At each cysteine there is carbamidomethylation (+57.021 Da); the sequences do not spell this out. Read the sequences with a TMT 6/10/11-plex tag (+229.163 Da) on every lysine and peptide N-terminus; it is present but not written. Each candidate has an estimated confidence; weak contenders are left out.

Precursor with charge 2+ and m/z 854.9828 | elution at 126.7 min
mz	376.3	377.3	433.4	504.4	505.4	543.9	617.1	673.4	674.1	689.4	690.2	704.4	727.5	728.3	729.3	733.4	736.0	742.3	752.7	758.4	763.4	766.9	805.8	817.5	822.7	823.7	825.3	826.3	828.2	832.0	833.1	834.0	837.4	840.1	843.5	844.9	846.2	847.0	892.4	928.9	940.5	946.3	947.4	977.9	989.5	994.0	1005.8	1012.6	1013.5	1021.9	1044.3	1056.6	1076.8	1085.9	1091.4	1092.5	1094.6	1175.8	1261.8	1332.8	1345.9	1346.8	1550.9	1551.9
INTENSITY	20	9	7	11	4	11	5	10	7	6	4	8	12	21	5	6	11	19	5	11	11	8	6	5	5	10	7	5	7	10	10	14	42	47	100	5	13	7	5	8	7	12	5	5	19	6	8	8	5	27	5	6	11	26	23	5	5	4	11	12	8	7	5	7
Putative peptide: FAGQALETGLFVAR
Probability: 80%
Measured neutral mass: 1707.951 Da
Fragment assignments: y7 = 763.4; y8 = 892.4; y9 = 1005.8; y10 = 1076.8; y12 = 1261.8; y13 = 1332.8; b5 = 704.4; b6 = 817.5; precursor-H2O++ = 846.2

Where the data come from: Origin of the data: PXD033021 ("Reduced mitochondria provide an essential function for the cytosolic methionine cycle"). Sample origin: Paratrimastix pyriformis. Conditions of this sample: material: cells; tmt channels: differential centrifugation subcellular fractions (LOPIT). Proteins were subjected to digestion with trypsin. Acquisition details: instrument Orbitrap Fusion, fragmentation CID. Low-resolution MS/MS; allow 0.5 m/z on fragment masses.